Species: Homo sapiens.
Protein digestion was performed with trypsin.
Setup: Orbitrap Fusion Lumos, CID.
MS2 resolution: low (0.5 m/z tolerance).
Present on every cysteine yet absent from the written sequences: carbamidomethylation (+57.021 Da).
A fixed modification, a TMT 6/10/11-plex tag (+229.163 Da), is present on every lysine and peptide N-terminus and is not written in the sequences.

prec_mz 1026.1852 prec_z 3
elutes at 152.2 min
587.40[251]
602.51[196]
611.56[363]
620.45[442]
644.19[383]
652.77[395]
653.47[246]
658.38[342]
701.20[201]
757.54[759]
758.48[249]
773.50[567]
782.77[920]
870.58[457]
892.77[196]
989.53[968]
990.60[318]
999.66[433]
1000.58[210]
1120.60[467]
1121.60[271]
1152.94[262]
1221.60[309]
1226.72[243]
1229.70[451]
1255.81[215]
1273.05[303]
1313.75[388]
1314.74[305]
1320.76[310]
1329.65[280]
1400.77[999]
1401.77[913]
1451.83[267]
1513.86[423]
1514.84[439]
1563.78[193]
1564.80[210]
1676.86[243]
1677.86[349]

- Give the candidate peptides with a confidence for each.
  1. GAGTAADTDMTTQLISSNLELHSLSTGR (confidence 99%)

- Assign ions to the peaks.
  y13	1400.77
b9	989.53
b14(2+)	782.77
y13 13C	1401.77
y7 or y14(2+)	757.54
b7	773.50
b10	1120.60
y8	870.58
y6	620.45
y14 13C	1514.84
y9	999.66
y14	1513.86
y12	1313.75
b6	658.38
b9 13C	990.60
b11	1221.60
y12 13C	1314.74
b23(2+)	1273.05
b24(2+)	1329.65
b10 13C	1121.60
b27(2+)	1451.83
y21(2+)	1152.94
b5	587.40
y18(3+)	653.47
y11	1226.72
b15	1676.86
b14 13C	1564.80
y9 13C	1000.58
y13(2+)	701.20
y6-H2O or b11-H2O(2+)	602.51
b14	1563.78

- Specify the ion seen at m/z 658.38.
  At m/z 658.38 the ion is b6, which denotes the first 6 residues (GAGTAA), charge 1+.

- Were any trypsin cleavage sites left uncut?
  Zero missed sites.